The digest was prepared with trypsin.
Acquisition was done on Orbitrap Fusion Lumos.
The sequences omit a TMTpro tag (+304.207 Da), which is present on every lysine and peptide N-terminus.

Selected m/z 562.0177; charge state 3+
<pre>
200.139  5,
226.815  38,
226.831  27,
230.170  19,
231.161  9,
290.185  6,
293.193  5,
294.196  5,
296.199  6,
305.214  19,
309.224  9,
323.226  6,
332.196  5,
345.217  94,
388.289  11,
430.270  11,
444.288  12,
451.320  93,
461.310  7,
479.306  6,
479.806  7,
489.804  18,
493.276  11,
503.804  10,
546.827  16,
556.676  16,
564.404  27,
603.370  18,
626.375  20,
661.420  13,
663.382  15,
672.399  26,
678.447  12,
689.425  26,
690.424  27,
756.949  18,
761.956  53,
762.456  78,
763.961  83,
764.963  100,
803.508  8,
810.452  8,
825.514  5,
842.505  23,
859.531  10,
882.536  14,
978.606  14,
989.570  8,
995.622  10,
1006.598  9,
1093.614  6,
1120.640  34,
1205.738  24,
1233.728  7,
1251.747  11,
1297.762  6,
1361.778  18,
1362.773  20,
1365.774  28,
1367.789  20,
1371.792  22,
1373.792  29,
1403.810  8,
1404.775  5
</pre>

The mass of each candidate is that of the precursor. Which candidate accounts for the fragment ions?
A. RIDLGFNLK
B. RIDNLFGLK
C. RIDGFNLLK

Answer: A
For the b and y ions, the match counts are 16 for A, 9 for B and 9 for C.

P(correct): 99%
Peak annotations: {"231.161": "b1++", "305.214": "whole tag", "345.217": "b3++", "430.270": "b5++", "451.320": "y1", "461.310": "b1", "489.804": "y6-NH3++", "503.804": "b6++", "546.827": "y7-H2O++", "564.404": "y2", "672.399": "b3-NH3", "678.447": "y3", "689.425": "b3", "825.514": "y4", "842.505": "b5-NH3", "859.531": "b5", "882.536": "y5", "978.606": "a6", "989.570": "b6-NH3", "995.622": "y6", "1006.598": "b6", "1093.614": "y7-NH3", "1120.640": "b7", "1205.738": "a8", "1233.728": "b8"}